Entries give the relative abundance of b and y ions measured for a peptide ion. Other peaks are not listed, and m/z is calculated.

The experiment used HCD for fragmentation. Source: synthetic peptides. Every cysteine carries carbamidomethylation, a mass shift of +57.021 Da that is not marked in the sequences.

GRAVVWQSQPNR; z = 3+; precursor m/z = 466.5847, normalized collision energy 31
(175.119 166) <y1>,
(193.611 73) <y3²⁺>,
(214.130 16) <b2>,
(242.156 9) <b5²⁺>,
(285.167 15) <b3>,
(289.162 38) <y2>,
(335.195 164) <b6²⁺>,
(384.235 240) <b4>,
(386.215 853) <y3>,
(399.224 57) <b7²⁺>,
(442.741 23) <b8²⁺>,
(483.304 1000) <b5>,
(514.273 143) <y4>,
(601.305 857) <y5>,
(669.383 389) <b6>,
(797.442 113) <b7>,
(884.474 29) <b8>,
(915.443 21) <y7>,
(1012.532 16) <b9>

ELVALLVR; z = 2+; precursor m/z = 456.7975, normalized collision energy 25
(175.119 74) <y1>,
(243.134 312) <b2>,
(250.681 17) <y4²⁺>,
(274.187 148) <y2>,
(286.200 21) <y5²⁺>,
(335.734 85) <y6²⁺>,
(342.202 56) <b3>,
(387.271 517) <y3>,
(392.276 6) <y7²⁺>,
(413.239 24) <b4>,
(500.355 532) <y4>,
(526.324 8) <b5>,
(571.393 1000) <y5>,
(639.408 2) <b6>,
(670.461 571) <y6>,
(783.545 12) <y7>

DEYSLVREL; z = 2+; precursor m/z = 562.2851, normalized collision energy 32
(132.102 23) <y1>,
(245.077 512) <b2>,
(261.145 6) <y2>,
(315.203 7) <y5²⁺>,
(408.140 65) <b3>,
(417.246 206) <y3>,
(440.250 16) <y7²⁺>,
(495.172 36) <b4>,
(516.314 403) <y4>,
(629.398 379) <y5>,
(716.430 1000) <y6>,
(863.426 25) <b7>,
(879.493 710) <y7>,
(992.468 21) <b8>

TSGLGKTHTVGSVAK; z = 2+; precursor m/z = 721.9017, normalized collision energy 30
(147.113 370) <y1>,
(218.150 691) <y2>,
(246.108 326) <b3>,
(331.198 708) <y7²⁺>,
(560.340 230) <y6>,
(599.351 285) <y12²⁺>,
(613.330 240) <b13²⁺>,
(627.862 1000) <y13²⁺>,
(648.849 201) <b14²⁺>,
(661.388 260) <y7>,
(671.378 685) <y14²⁺>,
(798.447 712) <y8>,
(899.495 590) <y9>,
(1084.611 779) <y11>,
(1126.585 231) <b12>,
(1225.654 247) <b13>,
(1296.691 358) <b14>

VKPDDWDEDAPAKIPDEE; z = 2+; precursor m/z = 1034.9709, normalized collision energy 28
(148.060 10) <y1>,
(228.171 103) <b2>,
(277.103 58) <y2>,
(325.223 4) <b3>,
(392.130 46) <y3>,
(440.250 26) <b4>,
(489.183 1000) <y4>,
(555.277 41) <b5>,
(602.267 136) <y5>,
(634.775 5) <b11²⁺>,
(670.294 14) <b12²⁺>,
(730.362 55) <y6>,
(734.341 27) <b13²⁺>,
(741.357 31) <b6>,
(790.883 70) <b14²⁺>,
(801.399 14) <y7>,
(839.410 16) <b15²⁺>,
(856.384 29) <b7>,
(896.923 39) <b16²⁺>,
(898.452 159) <y8>,
(921.389 406) <y16²⁺>,
(961.444 36) <b17²⁺>,
(969.489 105) <y9>,
(985.426 66) <b8>,
(985.437 66) <y17²⁺>,
(1084.516 28) <y10>,
(1100.453 88) <b9>,
(1171.490 115) <b10>,
(1213.558 39) <y11>,
(1328.585 31) <y12>,
(1339.580 36) <b12>,
(1467.675 64) <b13>,
(1514.665 33) <y13>,
(1580.759 149) <b14>,
(1629.692 17) <y14>,
(1744.718 8) <y15>,
(1841.771 64) <y16>

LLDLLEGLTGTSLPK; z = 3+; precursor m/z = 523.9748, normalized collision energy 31
(147.113 101) <y1>,
(227.175 719) <b2>,
(244.166 607) <y2>,
(342.202 1000) <b3>,
(357.250 66) <y3>,
(444.282 75) <y4>,
(455.286 159) <b4>,
(602.351 122) <y6>,
(703.398 191) <y7>,
(873.504 213) <y9>,
(1002.547 150) <y10>

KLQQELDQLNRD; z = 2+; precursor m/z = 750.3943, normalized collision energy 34
(134.045 12) <y1>,
(242.186 216) <b2>,
(290.146 117) <y2>,
(370.245 265) <b3>,
(404.189 305) <y3>,
(498.303 36) <b4>,
(517.273 240) <y4>,
(565.775 15) <y9²⁺>,
(629.805 33) <y10²⁺>,
(645.331 1000) <y5>,
(683.875 79) <b11²⁺>,
(686.347 16) <y11²⁺>,
(740.430 69) <b6>,
(760.358 471) <y6>,
(855.457 162) <b7>,
(873.442 518) <y7>,
(983.516 29) <b8>,
(1002.485 459) <y8>,
(1096.600 24) <b9>,
(1130.544 426) <y9>,
(1210.643 12) <b10>,
(1258.602 334) <y10>,
(1371.686 260) <y11>

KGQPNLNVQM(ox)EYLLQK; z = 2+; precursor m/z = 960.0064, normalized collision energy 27
(147.113 296) <y1>,
(275.171 985) <y2>,
(314.182 1000) <b3>,
(388.255 893) <y3>,
(501.340 430) <y4>,
(525.278 125) <b5>,
(563.787 143) <b10²⁺>,
(628.309 689) <b11²⁺>,
(638.362 312) <b6>,
(664.403 390) <y5>,
(709.840 720) <b12²⁺>,
(752.405 278) <b7>,
(766.382 519) <b13²⁺>,
(793.445 140) <y6>,
(803.419 490) <y13²⁺>,
(822.924 209) <b14²⁺>,
(851.473 402) <b8>,
(867.448 63) <y14²⁺>,
(886.954 104) <b15²⁺>,
(895.959 108) <y15²⁺>,
(940.481 138) <y7>,
(979.532 269) <b9>,
(1068.539 220) <y8>,
(1126.567 89) <b10>,
(1167.608 219) <y9>,
(1255.610 285) <b11>,
(1281.651 227) <y10>,
(1394.735 78) <y11>,
(1418.673 232) <b12>,
(1508.778 61) <y12>,
(1531.757 358) <b13>,
(1605.830 580) <y13>,
(1644.841 399) <b14>,
(1790.911 69) <y15>

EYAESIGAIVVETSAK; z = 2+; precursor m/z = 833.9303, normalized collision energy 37
(147.113 221) <y1>,
(218.150 192) <y2>,
(293.113 868) <b2>,
(305.182 431) <y3>,
(364.150 395) <b3>,
(406.230 871) <y4>,
(493.193 54) <b4>,
(535.272 650) <y5>,
(580.225 34) <b5>,
(634.341 729) <y6>,
(652.359 92) <y13²⁺>,
(733.409 544) <y7>,
(846.493 315) <y8>,
(917.530 175) <y9>,
(974.552 1000) <y10>,
(1087.636 209) <y11>,
(1174.668 246) <y12>,
(1303.710 92) <y13>,
(1374.747 81) <y14>

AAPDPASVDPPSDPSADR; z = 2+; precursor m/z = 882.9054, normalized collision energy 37
(143.081 16) <b2>,
(175.119 107) <y1>,
(240.134 41) <b3>,
(355.161 11) <b4>,
(361.183 16) <y3>,
(452.214 58) <b5>,
(471.220 101) <y9²⁺>,
(545.268 915) <y5>,
(660.295 16) <y6>,
(747.327 23) <y7>,
(844.380 82) <y8>,
(941.432 1000) <y9>,
(1056.459 52) <y10>,
(1155.528 16) <y11>,
(1242.560 35) <y12>,
(1313.597 15) <y13>,
(1410.650 32) <y14>

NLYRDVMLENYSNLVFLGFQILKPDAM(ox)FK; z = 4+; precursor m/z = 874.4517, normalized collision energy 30
(147.113 204) <y1>,
(228.134 218) <b2>,
(294.181 124) <y2>,
(381.201 74) <b6²⁺>,
(446.721 98) <b7²⁺>,
(512.254 176) <y4>,
(567.784 217) <b9²⁺>,
(624.806 217) <b10²⁺>,
(662.326 101) <b5>,
(705.876 385) <y12²⁺>,
(706.337 609) <b11²⁺>,
(724.333 499) <y6>,
(761.394 367) <b6>,
(762.418 355) <y13²⁺>,
(835.952 853) <y14²⁺>,
(852.428 281) <y7>,
(863.417 262) <b14²⁺>,
(868.457 116) <y22³⁺>,
(885.487 1000) <y15²⁺>,
(892.435 689) <b7>,
(942.029 253) <y16²⁺>,
(965.512 199) <y8>,
(999.050 282) <y17²⁺>,
(1005.519 464) <b8>,
(1042.566 314) <y18²⁺>,
(1134.561 398) <b9>,
(1206.655 153) <y10>,
(1248.604 372) <b10>,
(1410.745 136) <y12>

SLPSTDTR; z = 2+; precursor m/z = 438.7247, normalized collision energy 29
(175.119 12) <y1>,
(201.123 105) <b2>,
(276.167 336) <y2>,
(290.140 1) <y5²⁺>,
(298.176 1) <b3>,
(338.667 1000) <y6²⁺>,
(391.194 15) <y3>,
(395.209 4) <y7²⁺>,
(492.241 107) <y4>,
(579.273 271) <y5>,
(676.326 604) <y6>

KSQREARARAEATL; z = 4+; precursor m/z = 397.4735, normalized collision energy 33
(132.102 603) <y1>,
(233.150 75) <y2>,
(361.876 28) <b9³⁺>,
(385.555 20) <b10³⁺>,
(415.234 26) <y11³⁺>,
(428.569 718) <b11³⁺>,
(452.248 324) <b12³⁺>,
(457.920 61) <y12³⁺>,
(479.775 139) <y9²⁺>,
(485.931 750) <b13³⁺>,
(486.931 1000) <y13³⁺>,
(629.337 158) <b5>,
(642.350 126) <b11²⁺>,
(677.869 49) <b12²⁺>

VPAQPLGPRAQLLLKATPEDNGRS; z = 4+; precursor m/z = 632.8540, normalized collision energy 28
(106.050 28) <y1>,
(197.128 128) <b2>,
(268.166 76) <b3>,
(387.672 247) <y7²⁺>,
(396.224 154) <b4>,
(433.215 119) <y4>,
(438.196 59) <y8²⁺>,
(537.762 43) <y10²⁺>,
(548.242 56) <y5>,
(552.010 23) <b16³⁺>,
(558.320 8) <b11²⁺>,
(585.693 102) <b17³⁺>,
(590.327 18) <y16³⁺>,
(594.304 19) <y11²⁺>,
(614.862 37) <b12²⁺>,
(622.678 28) <y17³⁺>,
(641.685 60) <y18³⁺>,
(661.058 25) <b19³⁺>,
(671.404 59) <b13²⁺>,
(677.285 33) <y6>,
(679.380 52) <y19³⁺>,
(699.400 47) <b20³⁺>,
(707.388 11) <y13²⁺>,
(711.731 1000) <y20³⁺>,
(727.946 53) <b14²⁺>,
(754.417 193) <y21³⁺>,
(774.338 352) <y7>,
(778.096 489) <y22³⁺>,
(791.993 31) <b15²⁺>,
(810.447 303) <y23³⁺>,
(827.512 30) <b16²⁺>,
(875.385 74) <y8>,
(878.036 35) <b17²⁺>,
(946.422 86) <y9>,
(1067.092 26) <y20²⁺>